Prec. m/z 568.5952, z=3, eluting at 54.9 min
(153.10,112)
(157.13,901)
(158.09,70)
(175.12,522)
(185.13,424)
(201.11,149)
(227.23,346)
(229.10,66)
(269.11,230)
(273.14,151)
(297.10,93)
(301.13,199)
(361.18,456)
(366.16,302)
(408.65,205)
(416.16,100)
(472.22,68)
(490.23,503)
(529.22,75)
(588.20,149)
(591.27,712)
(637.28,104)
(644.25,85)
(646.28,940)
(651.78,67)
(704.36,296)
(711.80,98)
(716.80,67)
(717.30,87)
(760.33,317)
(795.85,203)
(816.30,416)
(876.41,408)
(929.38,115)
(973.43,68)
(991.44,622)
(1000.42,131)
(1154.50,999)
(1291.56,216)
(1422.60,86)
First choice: IAPMHYDGDLTEADR, 99%
Mods: none | Share of listed intensity explained: 85% | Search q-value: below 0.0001 | Observed mass: 1702.764 Da
Ion assignments:
(153.10,112) [?]
(157.13,901) [a2]
(158.09,70) [y1-NH3]
(175.12,522) [y1]
(185.13,424) [b2]
(201.11,149) [int PM-CO]
(227.23,346) [?]
(229.10,66) [int PM]
(269.11,230) [int MH]
(273.14,151) [int HY-CO]
(297.10,93) [?]
(301.13,199) [int HY]
(361.18,456) [y3]
(366.16,302) [int PMH]
(408.65,205) [?]
(416.16,100) [int HYD]
(472.22,68) [y4-H2O]
(490.23,503) [y4]
(529.22,75) [int PMHY]
(588.20,149) [?]
(591.27,712) [y5]
(637.28,104) [y11-H2O++]
(644.25,85) [int PMHYD]
(646.28,940) [y11++]
(651.78,67) [?]
(704.36,296) [y6]
(711.80,98) [y12++]
(716.80,67) [?]
(717.30,87) [?]
(760.33,317) [y13++]
(795.85,203) [y14++]
(816.30,416) [?]
(876.41,408) [y8]
(929.38,115) [?]
(973.43,68) [y9-H2O]
(991.44,622) [y9]
(1000.42,131) [b9]
(1154.50,999) [y10]
(1291.56,216) [y11]
(1422.60,86) [y12]

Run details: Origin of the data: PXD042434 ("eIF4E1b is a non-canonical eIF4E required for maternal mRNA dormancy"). The sample material stems from Danio rerio. The digestion used trypsin. The fragments were produced by HCD.